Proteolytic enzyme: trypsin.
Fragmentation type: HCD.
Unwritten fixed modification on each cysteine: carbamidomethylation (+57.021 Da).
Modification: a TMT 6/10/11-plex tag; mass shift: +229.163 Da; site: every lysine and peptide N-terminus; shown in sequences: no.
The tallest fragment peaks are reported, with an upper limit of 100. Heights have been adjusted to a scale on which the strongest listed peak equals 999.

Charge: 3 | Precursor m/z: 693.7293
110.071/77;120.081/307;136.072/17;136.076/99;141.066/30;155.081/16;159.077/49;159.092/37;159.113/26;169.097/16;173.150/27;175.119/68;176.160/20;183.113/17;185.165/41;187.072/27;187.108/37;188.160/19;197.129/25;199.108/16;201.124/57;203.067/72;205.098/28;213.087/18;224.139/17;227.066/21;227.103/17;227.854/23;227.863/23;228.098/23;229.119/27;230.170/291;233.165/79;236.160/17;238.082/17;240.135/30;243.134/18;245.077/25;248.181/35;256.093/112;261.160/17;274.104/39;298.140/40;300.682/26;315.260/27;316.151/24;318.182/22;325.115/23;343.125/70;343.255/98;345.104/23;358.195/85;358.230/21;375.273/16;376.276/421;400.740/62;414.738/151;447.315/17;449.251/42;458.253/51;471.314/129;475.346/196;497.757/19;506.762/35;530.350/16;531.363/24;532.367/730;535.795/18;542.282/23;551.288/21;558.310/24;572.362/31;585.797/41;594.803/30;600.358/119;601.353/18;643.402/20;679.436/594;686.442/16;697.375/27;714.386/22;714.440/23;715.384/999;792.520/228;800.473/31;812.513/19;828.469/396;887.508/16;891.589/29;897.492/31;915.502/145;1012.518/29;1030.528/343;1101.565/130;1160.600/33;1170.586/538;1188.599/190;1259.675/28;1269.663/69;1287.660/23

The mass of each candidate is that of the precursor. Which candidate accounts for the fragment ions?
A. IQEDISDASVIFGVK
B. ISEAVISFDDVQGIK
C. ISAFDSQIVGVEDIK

Candidate A: IQEDISDASVIFGVK. b and y ions matched: 16 for A, 2 for B and 2 for C.

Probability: 99%
Peak identities: 120.081 -> F immonium; 141.066 -> AS-H2O internal; 159.077 -> AS internal; 159.113 -> SV-CO internal; 169.097 -> SV-H2O internal; 183.113 -> IS-H2O internal; 187.072 -> DA internal; 187.108 -> SV internal; 201.124 -> IS internal; 203.067 -> SD internal; 205.098 -> FG internal; 227.066 -> ED-H2O internal; 229.119 -> DI internal; 230.170 -> cleaved tag; 233.165 -> IF-CO internal; 245.077 -> ED internal; 256.093 -> SDA-H2O internal; 261.160 -> IF internal; 274.104 -> SDA internal; 298.140 -> DIS-H2O internal; 315.260 -> a1; 316.151 -> DIS internal; 318.182 -> IFG internal; 343.255 -> b1; 376.276 -> y1; 471.314 -> b2; 475.346 -> y2; 532.367 -> y3; 572.362 -> a3; 600.358 -> b3; 679.436 -> y4; 697.375 -> b4-H2O; 715.384 -> b4; 792.520 -> y5; 800.473 -> a5; 828.469 -> b5; 887.508 -> a6; 891.589 -> y6; 897.492 -> b6-H2O; 915.502 -> b6; 1012.518 -> b7-H2O; 1030.528 -> b7; 1101.565 -> b8; 1160.600 -> a9; 1170.586 -> b9-H2O; 1188.599 -> b9; 1259.675 -> a10; 1269.663 -> b10-H2O; 1287.660 -> b10